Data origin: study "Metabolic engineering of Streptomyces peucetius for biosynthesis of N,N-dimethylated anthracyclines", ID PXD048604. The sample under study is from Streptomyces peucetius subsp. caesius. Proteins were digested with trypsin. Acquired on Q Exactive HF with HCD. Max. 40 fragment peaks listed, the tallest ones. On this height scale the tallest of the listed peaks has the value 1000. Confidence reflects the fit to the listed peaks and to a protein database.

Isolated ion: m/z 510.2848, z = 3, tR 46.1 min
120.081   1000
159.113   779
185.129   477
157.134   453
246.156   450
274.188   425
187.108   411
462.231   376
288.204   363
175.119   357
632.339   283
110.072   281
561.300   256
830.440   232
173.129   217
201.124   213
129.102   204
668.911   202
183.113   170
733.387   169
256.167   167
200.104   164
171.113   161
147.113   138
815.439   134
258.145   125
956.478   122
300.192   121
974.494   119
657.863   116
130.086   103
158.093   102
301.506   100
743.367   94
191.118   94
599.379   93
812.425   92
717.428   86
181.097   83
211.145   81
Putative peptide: SVLAALGSPTAVSEAR (99%)
Intensity explained: 55%
Bond coverage: 10 of 15
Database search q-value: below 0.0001
Measured neutral mass: 1527.833 Da
Ion assignments: 157.134 -> internal-LA-CO, 158.093 -> y1-NH3, 159.113 -> a2, 171.113 -> internal-LG, 175.119 -> y1, 185.129 -> internal-LA, 187.108 -> b2, 246.156 -> y2, 256.167 -> internal-LAA, 258.145 -> internal-LGS, 300.192 -> b3, 462.231 -> y4, 561.300 -> y5, 632.339 -> y6, 733.387 -> y7, 812.425 -> y8-H2O, 830.440 -> y8, 956.478 -> y10-H2O, 974.494 -> y10